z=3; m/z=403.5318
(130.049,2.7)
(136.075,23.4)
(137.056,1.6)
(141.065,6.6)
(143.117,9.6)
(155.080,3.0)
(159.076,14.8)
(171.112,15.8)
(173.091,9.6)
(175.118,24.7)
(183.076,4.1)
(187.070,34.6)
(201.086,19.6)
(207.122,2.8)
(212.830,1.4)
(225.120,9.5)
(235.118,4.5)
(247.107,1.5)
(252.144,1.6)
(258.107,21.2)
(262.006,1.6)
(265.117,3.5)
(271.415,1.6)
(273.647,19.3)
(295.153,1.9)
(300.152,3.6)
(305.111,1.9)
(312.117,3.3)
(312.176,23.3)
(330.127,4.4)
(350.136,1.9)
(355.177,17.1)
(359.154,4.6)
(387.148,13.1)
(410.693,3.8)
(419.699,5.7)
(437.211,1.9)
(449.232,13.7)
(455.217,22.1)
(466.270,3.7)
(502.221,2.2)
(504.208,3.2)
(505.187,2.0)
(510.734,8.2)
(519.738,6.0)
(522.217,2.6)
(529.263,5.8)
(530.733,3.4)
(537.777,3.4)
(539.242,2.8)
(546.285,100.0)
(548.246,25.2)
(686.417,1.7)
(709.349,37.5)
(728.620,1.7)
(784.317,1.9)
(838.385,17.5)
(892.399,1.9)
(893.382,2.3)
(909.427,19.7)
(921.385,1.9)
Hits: {"LGEAEYPHHR": "99%"}
Mods: none | Elemental formula: C53H77N17O16 | Calculated mass: 1207.5734 Da | Error: +0.1 ppm | Backbone bonds with an ion: 9 of 9 | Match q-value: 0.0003 | Protein match: Protein Jade-3 (JADE3, Q92613) | Organism: Homo sapiens | Measured neutral mass: 1207.574 Da
Ion assignments:
| m/z | ion |
|---|---|
| 136.075 | imm(Y) |
| 143.117 | a(2) |
| 159.076 | int. GE-28 |
| 171.112 | b(2) |
| 173.091 | int. EA-28 |
| 175.118 | y(1) |
| 183.076 | int. EA-18 |
| 187.070 | int. GE |
| 201.086 | int. EA |
| 207.122 | int. PH-28 |
| 225.120 | y(3)^2+ |
| 235.118 | int. PH |
| 258.107 | int. GEA |
| 273.647 | y(4)^2+ |
| 300.152 | b(3) |
| 312.117 | int. EAE-18 |
| 312.176 | y(2) |
| 330.127 | int. EAE |
| 355.177 | y(5)^2+ |
| 387.148 | int. GEAE |
| 410.693 | y(6)-18^2+ |
| 419.699 | y(6)^2+ |
| 449.232 | y(3) |
| 455.217 | y(7)^2+ |
| 510.734 | y(8)-18^2+ |
| 519.738 | y(8)^2+ |
| 529.263 | y(4)-17 |
| 539.242 | y(9)-18^2+ |
| 546.285 | y(4) |
| 548.246 | y(9)^2+ |
| 709.349 | y(5) |
| 838.385 | y(6) |
| 892.399 | y(7)-17 |
| 909.427 | y(7) |

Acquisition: Peptides were produced with trypsin as the protease. Tandem mass spectra were obtained on Orbitrap Exploris 480 by means of HCD fragmentation.